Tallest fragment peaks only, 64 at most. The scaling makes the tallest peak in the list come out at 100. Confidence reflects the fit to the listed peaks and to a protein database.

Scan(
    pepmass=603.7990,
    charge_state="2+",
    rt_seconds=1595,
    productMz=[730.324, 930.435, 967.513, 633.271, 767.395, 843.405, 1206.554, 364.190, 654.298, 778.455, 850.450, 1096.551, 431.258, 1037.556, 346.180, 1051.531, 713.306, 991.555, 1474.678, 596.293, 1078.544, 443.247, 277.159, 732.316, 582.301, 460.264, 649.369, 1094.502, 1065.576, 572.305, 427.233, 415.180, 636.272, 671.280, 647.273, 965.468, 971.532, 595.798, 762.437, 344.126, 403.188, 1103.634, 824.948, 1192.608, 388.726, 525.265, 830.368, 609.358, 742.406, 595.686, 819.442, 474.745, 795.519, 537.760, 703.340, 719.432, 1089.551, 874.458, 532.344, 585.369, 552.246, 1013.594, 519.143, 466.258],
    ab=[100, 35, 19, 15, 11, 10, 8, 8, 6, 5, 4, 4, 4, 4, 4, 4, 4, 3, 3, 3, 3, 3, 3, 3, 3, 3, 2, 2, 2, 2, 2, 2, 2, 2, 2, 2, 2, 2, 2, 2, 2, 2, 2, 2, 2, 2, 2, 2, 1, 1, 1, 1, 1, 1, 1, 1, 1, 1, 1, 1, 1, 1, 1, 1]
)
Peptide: LYSLPPMDDR
Match confidence: 90%
Monoisotopic mass: 1205.5751 Da | Neutral mass: 1205.583 Da
Marked peaks: 277.159 -> b2 | 346.180 -> b3-H2O | 364.190 -> b3 | 633.271 -> y5 | 713.306 -> y6-NH3 | 730.324 -> y6 | 843.405 -> y7 | 930.435 -> y8

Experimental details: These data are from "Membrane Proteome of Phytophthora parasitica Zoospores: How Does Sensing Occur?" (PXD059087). The sample was prepared from Phytophthora nicotianae. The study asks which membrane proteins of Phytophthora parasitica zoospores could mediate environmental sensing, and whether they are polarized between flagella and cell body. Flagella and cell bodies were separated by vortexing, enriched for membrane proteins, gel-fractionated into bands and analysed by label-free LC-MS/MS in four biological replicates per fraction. Protease for the digest: trypsin. MS/MS acquired on timsTOF Pro.